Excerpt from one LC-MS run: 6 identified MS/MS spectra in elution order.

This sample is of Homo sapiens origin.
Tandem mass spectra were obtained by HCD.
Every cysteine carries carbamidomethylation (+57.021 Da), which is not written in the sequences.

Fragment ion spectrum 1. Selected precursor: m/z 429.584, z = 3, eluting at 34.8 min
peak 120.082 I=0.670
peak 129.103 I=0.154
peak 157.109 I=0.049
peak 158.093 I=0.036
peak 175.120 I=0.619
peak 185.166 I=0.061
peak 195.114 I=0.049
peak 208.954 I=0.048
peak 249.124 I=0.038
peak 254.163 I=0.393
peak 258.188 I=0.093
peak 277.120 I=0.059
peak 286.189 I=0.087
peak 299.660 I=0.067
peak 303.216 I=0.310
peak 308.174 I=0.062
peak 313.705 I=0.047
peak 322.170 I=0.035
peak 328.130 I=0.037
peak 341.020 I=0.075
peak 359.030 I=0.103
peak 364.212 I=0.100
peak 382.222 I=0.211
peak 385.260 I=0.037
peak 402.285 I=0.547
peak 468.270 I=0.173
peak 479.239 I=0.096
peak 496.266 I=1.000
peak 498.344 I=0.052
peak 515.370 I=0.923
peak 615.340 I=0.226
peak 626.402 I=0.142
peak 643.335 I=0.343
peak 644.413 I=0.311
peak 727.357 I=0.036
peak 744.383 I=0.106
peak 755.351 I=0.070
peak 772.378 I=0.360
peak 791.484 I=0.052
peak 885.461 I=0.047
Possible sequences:
1. RPQNFELVKR	0.99
Modified residues: none; Molecular formula: C57H95N19O15; Backbone bonds with an ion: 8 of 9; Neutral mass: 1285.730 Da; Residues the ladder does not order: R1-P2
Explained peaks:
120.082: F immonium
157.109: y1-H2O
158.093: y1-NH3
175.120: y1
249.124: internal-FE-CO
254.163: b2
258.188: y4++
277.120: internal-FE
286.189: y2-NH3
303.216: y2
313.705: y5-H2O++
322.170: b5++
364.212: b3-H2O
382.222: b3
385.260: y3-NH3
402.285: y3
468.270: a4
479.239: b4-NH3
496.266: b4
498.344: y4-NH3
515.370: y4
615.340: a5
626.402: y5-H2O
643.335: b5
644.413: y5
744.383: a6
755.351: b6-NH3
772.378: b6
791.484: y6
885.461: b7

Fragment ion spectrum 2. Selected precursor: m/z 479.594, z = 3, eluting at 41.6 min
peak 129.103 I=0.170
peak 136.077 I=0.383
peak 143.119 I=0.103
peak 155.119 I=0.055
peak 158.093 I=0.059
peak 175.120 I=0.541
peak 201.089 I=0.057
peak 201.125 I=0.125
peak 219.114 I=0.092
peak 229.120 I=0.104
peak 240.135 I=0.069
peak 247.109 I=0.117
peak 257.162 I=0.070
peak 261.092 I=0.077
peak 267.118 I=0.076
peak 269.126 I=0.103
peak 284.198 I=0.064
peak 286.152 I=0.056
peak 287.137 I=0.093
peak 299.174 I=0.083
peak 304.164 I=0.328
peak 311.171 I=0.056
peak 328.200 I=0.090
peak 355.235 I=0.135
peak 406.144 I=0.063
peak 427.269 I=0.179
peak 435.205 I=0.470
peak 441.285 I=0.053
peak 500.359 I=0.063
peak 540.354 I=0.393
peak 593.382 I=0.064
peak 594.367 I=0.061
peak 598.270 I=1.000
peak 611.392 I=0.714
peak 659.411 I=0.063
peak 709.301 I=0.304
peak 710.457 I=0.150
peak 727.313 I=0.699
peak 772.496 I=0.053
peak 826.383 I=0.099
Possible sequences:
1. KQAVLAVEYMER	0.99
Modified residues: none; Molecular formula: C63H105N17O19S; Backbone bonds with an ion: 10 of 11; Neutral mass: 1435.760 Da; Residues the ladder does not order: K1-Q2
Explained peaks:
136.077: Y immonium
158.093: y1-NH3
175.120: y1
201.125: internal-VE-CO
229.120: internal-VE
240.135: b2-NH3
257.162: b2
261.092: internal-ME
284.198: internal-AVL
286.152: y2-H2O
287.137: y2-NH3
299.174: internal-QAV
304.164: y2
311.171: b3-NH3
328.200: b3
355.235: internal-AVLA
427.269: b4
435.205: y3
540.354: b5
593.382: b6-H2O
594.367: b6-NH3
598.270: y4
611.392: b6
709.301: y5-H2O
710.457: b7
727.313: y5
826.383: y6

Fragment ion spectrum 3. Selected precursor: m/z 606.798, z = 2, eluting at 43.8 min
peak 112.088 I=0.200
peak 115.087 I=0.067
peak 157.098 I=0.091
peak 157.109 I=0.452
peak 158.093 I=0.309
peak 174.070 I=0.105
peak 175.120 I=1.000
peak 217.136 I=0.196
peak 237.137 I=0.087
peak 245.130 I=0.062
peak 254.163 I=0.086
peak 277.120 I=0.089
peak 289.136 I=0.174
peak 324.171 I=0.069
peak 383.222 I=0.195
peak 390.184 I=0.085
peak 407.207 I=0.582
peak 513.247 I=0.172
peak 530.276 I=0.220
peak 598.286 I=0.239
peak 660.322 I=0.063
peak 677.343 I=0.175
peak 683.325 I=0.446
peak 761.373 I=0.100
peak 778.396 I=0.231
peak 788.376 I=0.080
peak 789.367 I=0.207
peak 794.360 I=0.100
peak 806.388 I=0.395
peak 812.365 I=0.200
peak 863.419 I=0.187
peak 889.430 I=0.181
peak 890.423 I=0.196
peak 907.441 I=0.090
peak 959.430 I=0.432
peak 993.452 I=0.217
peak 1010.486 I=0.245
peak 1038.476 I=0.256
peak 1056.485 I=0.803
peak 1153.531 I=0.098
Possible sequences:
1. RPFEFETMR	0.99
Modified residues: none; Molecular formula: C54H81N15O15S; Backbone bonds with an ion: 8 of 8; Neutral mass: 1211.581 Da; Residues the ladder does not order: none
Explained peaks:
112.088: R-NH3 immonium
157.109: y1-H2O
158.093: y1-NH3
175.120: y1
217.136: internal-PF-CO
237.137: b2-NH3
245.130: internal-PF
254.163: b2
277.120: internal-FE
289.136: y2-NH3
383.222: b3-H2O
390.184: y3-NH3
407.207: y3
513.247: b4-NH3
530.276: b4
598.286: precursor-NH3++
660.322: b5-NH3
677.343: b5
683.325: y5
778.396: a6
788.376: b6-H2O
789.367: b6-NH3
794.360: y6-H2O
806.388: b6
812.365: y6
889.430: b7-H2O
907.441: b7
959.430: y7
1010.486: a8
1038.476: b8
1056.485: y8

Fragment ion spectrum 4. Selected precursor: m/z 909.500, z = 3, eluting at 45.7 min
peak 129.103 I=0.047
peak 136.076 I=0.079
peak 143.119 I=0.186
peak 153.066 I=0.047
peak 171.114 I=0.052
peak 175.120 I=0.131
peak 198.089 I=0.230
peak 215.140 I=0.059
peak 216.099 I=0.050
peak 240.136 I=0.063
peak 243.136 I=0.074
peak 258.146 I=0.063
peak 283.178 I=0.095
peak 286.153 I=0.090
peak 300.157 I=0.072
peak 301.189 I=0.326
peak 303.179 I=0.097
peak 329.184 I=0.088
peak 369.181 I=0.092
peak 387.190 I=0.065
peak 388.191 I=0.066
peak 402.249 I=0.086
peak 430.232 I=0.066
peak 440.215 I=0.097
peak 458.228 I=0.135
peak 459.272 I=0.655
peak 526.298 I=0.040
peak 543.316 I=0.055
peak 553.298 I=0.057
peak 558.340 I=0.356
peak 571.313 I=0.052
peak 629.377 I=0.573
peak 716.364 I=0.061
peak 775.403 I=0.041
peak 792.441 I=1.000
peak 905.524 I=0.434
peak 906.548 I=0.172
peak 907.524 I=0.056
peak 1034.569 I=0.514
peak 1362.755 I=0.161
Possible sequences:
1. QDRVAEVAAQARARGIEIYAVGVQR	0.90
Modified residues: none; Molecular formula: C116H196N40O36; Backbone bonds with an ion: 9 of 24; Neutral mass: 2725.478 Da; Residues the ladder does not order: Q1-I16
Explained peaks:
136.076: Y immonium
143.119: internal-VA-CO
171.114: internal-VA
175.120: y1
215.140: internal-IE-CO
216.099: a2
243.136: internal-IE
286.153: y2-NH3
300.157: internal-VAE
303.179: y2
402.249: y3
459.272: y4
558.340: y5
629.377: y6
792.441: y7
905.524: y8
1034.569: y9

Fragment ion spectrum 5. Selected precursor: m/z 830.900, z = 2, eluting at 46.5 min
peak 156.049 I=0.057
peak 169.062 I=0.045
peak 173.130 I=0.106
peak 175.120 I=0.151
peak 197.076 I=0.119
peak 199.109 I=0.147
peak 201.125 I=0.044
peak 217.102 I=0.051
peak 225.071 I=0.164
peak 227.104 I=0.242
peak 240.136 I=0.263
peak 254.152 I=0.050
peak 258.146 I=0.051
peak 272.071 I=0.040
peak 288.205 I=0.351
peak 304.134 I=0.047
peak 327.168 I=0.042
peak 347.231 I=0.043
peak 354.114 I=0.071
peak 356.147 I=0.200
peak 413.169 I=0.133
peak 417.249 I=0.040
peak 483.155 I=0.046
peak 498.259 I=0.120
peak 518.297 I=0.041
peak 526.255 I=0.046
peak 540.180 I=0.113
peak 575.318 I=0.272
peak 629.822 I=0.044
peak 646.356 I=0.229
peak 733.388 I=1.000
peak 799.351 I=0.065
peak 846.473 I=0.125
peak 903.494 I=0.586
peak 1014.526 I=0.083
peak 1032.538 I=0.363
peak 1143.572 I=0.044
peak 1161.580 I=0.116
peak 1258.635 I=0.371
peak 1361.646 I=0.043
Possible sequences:
1. [Acetyl]-SICPEEGISAGTELR	0.99
Modified residues: acetylation on the N-terminus; Molecular formula: C68H113N19O27S; Backbone bonds with an ion: 12 of 14; Neutral mass: 1659.785 Da; Residues the ladder does not order: S1-C3
Explained peaks:
173.130: internal-IS-CO
175.120: y1
199.109: internal-PE-CO
201.125: internal-IS
227.104: internal-PE
240.136: internal-GIS-H2O
258.146: internal-GIS
288.205: y2
356.147: internal-PEE
413.169: internal-PEEG
417.249: y3
518.297: y4
526.255: internal-PEEGI
575.318: y5
629.822: y12++
646.356: y6
733.388: y7
846.473: y8
903.494: y9
1014.526: y10-H2O
1032.538: y10
1143.572: y11-H2O
1161.580: y11
1258.635: y12

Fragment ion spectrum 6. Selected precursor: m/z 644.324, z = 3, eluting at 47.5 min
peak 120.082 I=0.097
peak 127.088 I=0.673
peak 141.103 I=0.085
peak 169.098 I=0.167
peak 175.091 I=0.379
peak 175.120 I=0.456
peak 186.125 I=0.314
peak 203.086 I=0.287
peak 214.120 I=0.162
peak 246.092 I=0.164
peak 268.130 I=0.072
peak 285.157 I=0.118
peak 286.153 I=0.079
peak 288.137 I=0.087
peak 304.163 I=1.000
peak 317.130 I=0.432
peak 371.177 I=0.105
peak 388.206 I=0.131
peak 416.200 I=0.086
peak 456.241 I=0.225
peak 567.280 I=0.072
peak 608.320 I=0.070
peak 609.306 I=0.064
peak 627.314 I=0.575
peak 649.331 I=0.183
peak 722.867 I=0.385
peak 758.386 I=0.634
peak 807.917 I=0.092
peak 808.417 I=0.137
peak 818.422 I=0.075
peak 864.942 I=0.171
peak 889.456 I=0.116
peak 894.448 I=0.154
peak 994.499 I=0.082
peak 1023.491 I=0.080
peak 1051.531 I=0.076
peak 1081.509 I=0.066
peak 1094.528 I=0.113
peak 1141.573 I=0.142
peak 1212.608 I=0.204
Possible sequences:
1. AMNVAFSVAEGARPPEER	0.99
Modified residues: none; Molecular formula: C82H131N25O27S; Backbone bonds with an ion: 9 of 17; Neutral mass: 1929.950 Da; Residues the ladder does not order: A1-M2, S7-E10, G11-R13, P14-E16
Explained peaks:
120.082: F immonium
175.091: a2
175.120: y1
186.125: internal-NV-CO
203.086: b2
214.120: internal-NV
246.092: internal-MN
285.157: internal-NVA
286.153: y2-H2O
304.163: y2
317.130: b3
388.206: a4
416.200: b4
456.241: y8++
609.306: y5-H2O
627.314: y5
649.331: y12++
722.867: y13++
758.386: y14++
807.917: y15++
808.417: y15++ isotope
864.942: y16++
894.448: y8-NH3
1023.491: y9-NH3
1094.528: y10-NH3